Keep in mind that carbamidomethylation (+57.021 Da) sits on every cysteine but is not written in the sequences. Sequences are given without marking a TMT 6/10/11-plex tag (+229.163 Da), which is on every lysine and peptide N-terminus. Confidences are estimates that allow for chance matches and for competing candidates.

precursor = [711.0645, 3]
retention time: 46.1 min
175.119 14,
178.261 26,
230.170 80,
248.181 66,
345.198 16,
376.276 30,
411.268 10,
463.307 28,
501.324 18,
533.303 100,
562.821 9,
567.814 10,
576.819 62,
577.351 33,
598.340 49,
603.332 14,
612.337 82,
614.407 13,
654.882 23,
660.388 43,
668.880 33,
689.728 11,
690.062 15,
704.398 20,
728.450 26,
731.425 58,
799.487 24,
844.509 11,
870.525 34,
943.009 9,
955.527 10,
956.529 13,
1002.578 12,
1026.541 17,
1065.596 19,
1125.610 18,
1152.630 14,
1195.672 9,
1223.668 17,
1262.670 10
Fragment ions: 376.276 is y1 +K | 463.307 is y2 +S | 577.351 is y3 +N | 345.198 is b1 +D | 1065.596 is b5 | 533.303 is b5^2+ | 1152.630 is b6 +S | 576.819 is b6^2+ | 1223.668 is b7 +A | 612.337 is b7^2+ | 668.880 is b8^2+ +I | 704.398 is b9^2+ +A | 660.388 is y4-CH4SO | 731.425 is y5-CH4SO | 844.509 is y6-CH4SO | 1002.578 is y8-CH4SO | 567.814 is b6-H2O^2+ | 603.332 is b7-H2O^2+ | 1195.672 is a7 | 689.728 is prec-CH4SO^3+ | 230.170 is whole tag | 690.062 is prec-CH4SO^3+ 13C
ID: DKFTDSAIAM[Oxidation]NSK (confidence 99%)
Modifications: oxidation on M10; Theoretical neutral mass: 2130.1599 Da; Error: +5.5 ppm; Explained intensity: 65%; Cleavages seen: 9 of 12; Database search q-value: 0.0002

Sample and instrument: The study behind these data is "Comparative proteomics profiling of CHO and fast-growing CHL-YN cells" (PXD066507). Sample: Cricetulus griseus. Experimental condition: tmt channels: CHO-K1-IgG cells, CHL-YN-IgG cells, lung tissue (triplicates); fraction: 12. The peptides result from digestion with trypsin. Spectra from Orbitrap Fusion Lumos, fragmentation method HCD.